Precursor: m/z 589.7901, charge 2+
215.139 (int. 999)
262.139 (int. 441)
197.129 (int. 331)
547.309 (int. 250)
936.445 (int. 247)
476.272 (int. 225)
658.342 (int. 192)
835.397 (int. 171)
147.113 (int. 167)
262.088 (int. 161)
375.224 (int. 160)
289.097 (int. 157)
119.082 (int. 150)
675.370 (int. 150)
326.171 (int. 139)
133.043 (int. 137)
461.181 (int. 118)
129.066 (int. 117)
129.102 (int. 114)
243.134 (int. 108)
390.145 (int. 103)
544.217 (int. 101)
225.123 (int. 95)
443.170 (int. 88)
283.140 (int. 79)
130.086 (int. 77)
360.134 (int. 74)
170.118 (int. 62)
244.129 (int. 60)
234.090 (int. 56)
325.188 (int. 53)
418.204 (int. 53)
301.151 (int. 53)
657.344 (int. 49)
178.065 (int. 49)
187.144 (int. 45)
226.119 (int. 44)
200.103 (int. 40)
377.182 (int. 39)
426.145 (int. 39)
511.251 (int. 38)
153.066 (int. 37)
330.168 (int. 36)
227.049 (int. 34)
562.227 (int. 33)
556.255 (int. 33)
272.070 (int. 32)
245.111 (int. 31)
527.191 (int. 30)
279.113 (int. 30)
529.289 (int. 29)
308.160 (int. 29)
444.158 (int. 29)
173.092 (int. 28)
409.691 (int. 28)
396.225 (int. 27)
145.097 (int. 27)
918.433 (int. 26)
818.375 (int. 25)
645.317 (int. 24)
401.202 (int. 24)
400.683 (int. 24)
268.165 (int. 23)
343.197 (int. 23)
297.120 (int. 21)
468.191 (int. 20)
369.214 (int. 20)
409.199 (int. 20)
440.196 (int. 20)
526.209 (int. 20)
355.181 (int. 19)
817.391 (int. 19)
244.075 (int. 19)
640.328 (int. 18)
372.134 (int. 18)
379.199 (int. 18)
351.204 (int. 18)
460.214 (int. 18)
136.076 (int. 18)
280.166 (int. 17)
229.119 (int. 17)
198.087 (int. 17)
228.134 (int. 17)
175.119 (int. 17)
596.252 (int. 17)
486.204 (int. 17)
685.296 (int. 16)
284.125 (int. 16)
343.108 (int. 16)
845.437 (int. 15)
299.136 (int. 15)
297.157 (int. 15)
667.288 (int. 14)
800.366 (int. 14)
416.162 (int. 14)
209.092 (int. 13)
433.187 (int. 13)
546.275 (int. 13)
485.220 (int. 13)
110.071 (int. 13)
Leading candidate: EITC[Carbamidomethyl]QATIDK
Est. probability: 0.99
PTMs: carbamidomethylation on C4
Calculated monoisotopic mass: 1177.5649 Da
Error: +0.6 ppm
Intensity explained: 70%
Bonds covered: 8 of 9
Measured neutral mass: 1177.566 Da
Order taken from the database: E1-I2
Fragment ions:
129.10 y1-H2O+
130.09 y1-NH3+
133.04 Imm-C(cam)
145.10 int(AT-CO)
147.11 y1+
173.09 int(AT)
200.10 int(QA)
215.14 a2+
225.12 b2-H2O+
229.12 int(ID)
234.09 int(TC[Carbamidomethyl]-CO)
243.13 b2+
244.08 int(TC[Carbamidomethyl]-H2O)
244.13 y2-H2O+
245.11 y2-NH3+
262.09 int(TC[Carbamidomethyl])
262.14 y2+
283.14 int(QAT-H2O)
289.10 int(C[Carbamidomethyl]Q)
301.15 int(QAT)
326.17 b3-H2O+
330.17 int(TID)
360.13 int(C[Carbamidomethyl]QA)
372.13 int(TC[Carbamidomethyl]Q-H2O)
375.22 y3+
390.15 int(TC[Carbamidomethyl]Q)
401.20 int(ATID)
409.20 y7-H2O++
409.69 y7-NH3++
418.20 y7++
460.21 y8-NH3++
461.18 int(TC[Carbamidomethyl]QA)
476.27 y4+
486.20 b4-H2O+
547.31 y5+
658.34 y6-NH3+
675.37 y6+
685.30 b6-H2O+
817.39 y7-H2O+
818.38 y7-NH3+
835.40 y7+
918.43 y8-H2O+
936.45 y8+

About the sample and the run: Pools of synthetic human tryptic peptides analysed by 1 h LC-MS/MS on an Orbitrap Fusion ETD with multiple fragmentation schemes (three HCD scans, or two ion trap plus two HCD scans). Sample conditions: run type: standard. Peptides were fragmented with HCD. These are synthetic peptides, not a digest.